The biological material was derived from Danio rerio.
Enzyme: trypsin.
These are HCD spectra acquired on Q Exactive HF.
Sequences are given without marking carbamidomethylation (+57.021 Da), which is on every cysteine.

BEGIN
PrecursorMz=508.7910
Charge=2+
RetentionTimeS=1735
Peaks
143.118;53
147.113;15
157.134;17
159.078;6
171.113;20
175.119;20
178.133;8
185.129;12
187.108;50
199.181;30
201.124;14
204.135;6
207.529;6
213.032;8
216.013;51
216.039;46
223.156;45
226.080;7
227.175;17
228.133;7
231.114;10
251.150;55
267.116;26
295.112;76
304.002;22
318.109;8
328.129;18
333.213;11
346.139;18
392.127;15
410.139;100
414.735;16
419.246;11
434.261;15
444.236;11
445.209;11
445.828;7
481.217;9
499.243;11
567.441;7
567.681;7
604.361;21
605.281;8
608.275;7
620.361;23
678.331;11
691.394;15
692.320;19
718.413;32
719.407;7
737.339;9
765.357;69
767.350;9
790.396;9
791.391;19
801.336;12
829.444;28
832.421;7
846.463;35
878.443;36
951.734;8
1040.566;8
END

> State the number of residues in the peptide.
The peptide has 10 residues.

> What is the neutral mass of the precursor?
First m/z − 1.00728, then × 2: 1015.567 Da.

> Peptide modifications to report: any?
No, nothing to report.

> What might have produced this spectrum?
#1 AVQNGLTSVK: 0.99

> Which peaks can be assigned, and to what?
a2+ (143.12) | y8+ (846.46) | y7+ (718.41) | y8-NH3+ (829.44) | y6+ (604.36) | b2+ (171.11) | y8-H2O++ (414.74) | y1+ (147.11) | y4+ (434.26) | y3+ (333.21)